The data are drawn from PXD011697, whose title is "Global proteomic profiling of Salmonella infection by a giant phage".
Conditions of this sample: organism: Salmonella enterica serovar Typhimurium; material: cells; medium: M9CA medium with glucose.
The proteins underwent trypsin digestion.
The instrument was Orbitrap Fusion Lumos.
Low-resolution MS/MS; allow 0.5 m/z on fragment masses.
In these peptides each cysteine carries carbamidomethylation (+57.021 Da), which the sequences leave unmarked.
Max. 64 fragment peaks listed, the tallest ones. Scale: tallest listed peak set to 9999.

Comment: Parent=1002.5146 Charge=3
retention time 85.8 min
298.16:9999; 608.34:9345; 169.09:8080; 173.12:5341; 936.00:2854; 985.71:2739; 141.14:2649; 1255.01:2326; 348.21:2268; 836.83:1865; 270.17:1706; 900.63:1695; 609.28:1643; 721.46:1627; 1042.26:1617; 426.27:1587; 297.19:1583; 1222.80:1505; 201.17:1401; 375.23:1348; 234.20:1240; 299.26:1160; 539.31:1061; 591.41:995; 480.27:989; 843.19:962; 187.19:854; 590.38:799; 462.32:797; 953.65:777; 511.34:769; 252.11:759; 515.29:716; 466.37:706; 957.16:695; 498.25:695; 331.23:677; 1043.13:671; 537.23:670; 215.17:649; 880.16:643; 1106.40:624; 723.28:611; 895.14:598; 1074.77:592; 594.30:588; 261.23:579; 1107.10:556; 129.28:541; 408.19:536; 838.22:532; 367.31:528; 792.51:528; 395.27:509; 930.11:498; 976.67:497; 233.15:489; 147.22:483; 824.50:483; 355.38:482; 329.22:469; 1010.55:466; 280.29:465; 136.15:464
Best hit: SIPAEPAQELGLDTSRPIM[Oxidation]YVLPYNSK
Probability: 99%
Modifications: oxidation on M19
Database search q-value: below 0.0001
Precursor neutral mass: 3004.522 Da
Assigned peaks:
298.16:9999 = b3; 608.34:9345 = y5; 169.09:8080 = ?; 173.12:5341 = a2; 936.00:2854 = y25(3+); 985.71:2739 = y17(2+); 141.14:2649 = ?; 1255.01:2326 = y22(2+); 348.21:2268 = y3; 836.83:1865 = y22(3+); 270.17:1706 = a3; 900.63:1695 = y15(2+); 609.28:1643 = y5 isotope; 721.46:1627 = y6; 1042.26:1617 = y18(2+); 426.27:1587 = ?; 297.19:1583 = ?; 1222.80:1505 = ?; 201.17:1401 = b2; 375.23:1348 = ?; 234.20:1240 = y2; 299.26:1160 = ?; 539.31:1061 = ?; 591.41:995 = y5-17; 480.27:989 = b5-18; 843.19:962 = y14(2+); 187.19:854 = ?; 590.38:799 = y5-18; 462.32:797 = ?; 953.65:777 = ?; 511.34:769 = y4; 252.11:759 = ?; 515.29:716 = ?; 466.37:706 = ?; 957.16:695 = y16(2+); 498.25:695 = b5; 331.23:677 = y3-17; 1043.13:671 = ?; 537.23:670 = ?; 215.17:649 = ?; 880.16:643 = ?; 1106.40:624 = ?; 723.28:611 = ?; 895.14:598 = ?; 1074.77:592 = ?; 594.30:588 = ?; 261.23:579 = ?; 1107.10:556 = ?; 129.28:541 = ?; 408.19:536 = ?; 838.22:532 = ?; 367.31:528 = ?; 792.51:528 = y13(2+); 395.27:509 = ?; 930.11:498 = ?; 976.67:497 = y17-18(2+); 233.15:489 = ?; 147.22:483 = y1; 824.50:483 = b16-18(2+); 355.38:482 = ?; 329.22:469 = ?; 1010.55:466 = ?; 280.29:465 = b3-18; 136.15:464 = imm(Y)